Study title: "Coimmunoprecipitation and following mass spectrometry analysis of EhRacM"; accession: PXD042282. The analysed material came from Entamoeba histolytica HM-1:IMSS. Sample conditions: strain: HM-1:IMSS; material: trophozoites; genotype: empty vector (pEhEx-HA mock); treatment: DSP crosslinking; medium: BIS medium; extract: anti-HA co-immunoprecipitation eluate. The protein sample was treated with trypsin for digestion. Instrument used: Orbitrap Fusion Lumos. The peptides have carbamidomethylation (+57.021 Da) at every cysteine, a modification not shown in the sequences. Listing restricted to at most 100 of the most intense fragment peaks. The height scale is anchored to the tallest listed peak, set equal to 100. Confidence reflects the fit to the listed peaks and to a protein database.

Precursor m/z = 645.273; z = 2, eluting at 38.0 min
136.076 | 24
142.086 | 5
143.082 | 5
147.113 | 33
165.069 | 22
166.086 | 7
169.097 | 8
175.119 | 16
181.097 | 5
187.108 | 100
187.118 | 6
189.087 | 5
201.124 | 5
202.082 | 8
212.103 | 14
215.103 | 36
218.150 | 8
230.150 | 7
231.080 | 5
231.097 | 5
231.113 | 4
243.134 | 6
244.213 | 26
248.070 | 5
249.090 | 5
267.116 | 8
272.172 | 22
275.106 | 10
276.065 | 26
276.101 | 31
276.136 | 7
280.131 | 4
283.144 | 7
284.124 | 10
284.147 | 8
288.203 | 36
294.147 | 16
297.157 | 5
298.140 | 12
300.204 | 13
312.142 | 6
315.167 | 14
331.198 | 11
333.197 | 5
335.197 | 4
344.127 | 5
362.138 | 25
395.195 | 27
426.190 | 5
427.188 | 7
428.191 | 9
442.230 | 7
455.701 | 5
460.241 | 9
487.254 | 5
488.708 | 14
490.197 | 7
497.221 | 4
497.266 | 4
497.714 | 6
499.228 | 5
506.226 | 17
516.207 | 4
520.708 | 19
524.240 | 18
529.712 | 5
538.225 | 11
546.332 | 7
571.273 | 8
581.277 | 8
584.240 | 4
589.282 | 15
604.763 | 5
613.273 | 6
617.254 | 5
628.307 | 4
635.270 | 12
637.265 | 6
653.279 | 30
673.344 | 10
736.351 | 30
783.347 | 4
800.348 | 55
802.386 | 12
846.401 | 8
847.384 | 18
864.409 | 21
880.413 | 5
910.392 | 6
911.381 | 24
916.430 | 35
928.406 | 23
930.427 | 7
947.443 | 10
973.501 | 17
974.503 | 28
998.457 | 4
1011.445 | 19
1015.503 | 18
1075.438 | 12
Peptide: DVM[+15.9949]QFEETM[+15.9949]K, 99%
Calculated monoisotopic mass: 1288.5315 Da
Matched intensity: 46%
Cleavages seen: 8 of 9
From protein: Signal recognition particle subunit SRP72 (EHI_131200, C4LXI8)
Protein positions: 27-36
Fragment annotation:
147.113,y1
294.147,y2
395.195,y3
524.240,y4
653.279,y5
800.348,y6
928.406,y7
1075.438,y8
538.225,y8^2
215.103,b2
362.138,b3
490.197,b4
637.265,b5
230.150,y2-CH4SO
276.136,y2-H2O
331.198,y3-CH4SO
460.241,y4-CH4SO
506.226,y4-H2O
589.282,y5-CH4SO
635.270,y5-H2O
736.351,y6-CH4SO
864.409,y7-CH4SO
910.392,y7-H2O
911.381,y7-NH3
455.701,y7-H2O^2
1011.445,y8-CH4SO
529.712,y8-NH3^2
298.140,b3-CH4SO
344.127,b3-H2O
187.108,a2
613.273,precursor-CH4SO^2
Apparently also in the isolation window: DCVNEQCIPR [z=2] - y1 175.119, y2 272.172, b2 276.065, y5 673.344, y6 802.386, y7 916.430, y8 1015.503